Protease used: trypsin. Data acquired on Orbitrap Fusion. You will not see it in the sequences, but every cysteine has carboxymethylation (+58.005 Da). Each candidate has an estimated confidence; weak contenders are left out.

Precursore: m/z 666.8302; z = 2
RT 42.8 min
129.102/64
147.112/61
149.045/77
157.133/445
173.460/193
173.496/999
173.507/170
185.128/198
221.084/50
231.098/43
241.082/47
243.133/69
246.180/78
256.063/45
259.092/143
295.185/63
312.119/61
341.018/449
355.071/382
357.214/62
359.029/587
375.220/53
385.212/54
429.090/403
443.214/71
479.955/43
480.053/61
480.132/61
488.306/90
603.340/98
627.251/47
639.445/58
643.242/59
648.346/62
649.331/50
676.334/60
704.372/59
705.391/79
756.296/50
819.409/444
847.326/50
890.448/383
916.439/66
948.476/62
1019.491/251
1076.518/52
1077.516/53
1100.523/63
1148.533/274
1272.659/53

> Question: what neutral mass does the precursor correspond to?
A neutral mass of 1331.646 Da follows from (m/z − 1.00728) × 2.

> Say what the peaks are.
147.112: y1 +K
246.180: y2 +V
375.220: y3 +E
488.306: y4 +L
603.340: y5 +D
704.372: y6 +T
819.409: y7 +N[+0.9840]
890.448: y8 +A
1019.491: y9 +E
1148.533: y10 +E
185.128: b2 +AL
443.214: b4 +EE
129.102: y1-H2O
357.214: y3-H2O
157.133: a2

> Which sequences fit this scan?
ALEEAN[+0.9840]TDLEVK
Conf.: 98%

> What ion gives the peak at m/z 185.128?
The signal at m/z 185.128 is annotated b2: the first 2 residues (AL), charge 1+.

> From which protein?
Keratin 15 (LOC100515166, A0A5G2QXD3), residues 122 to 133; number of other genes with the same peptide: 3.

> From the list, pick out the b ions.
b2 and b4.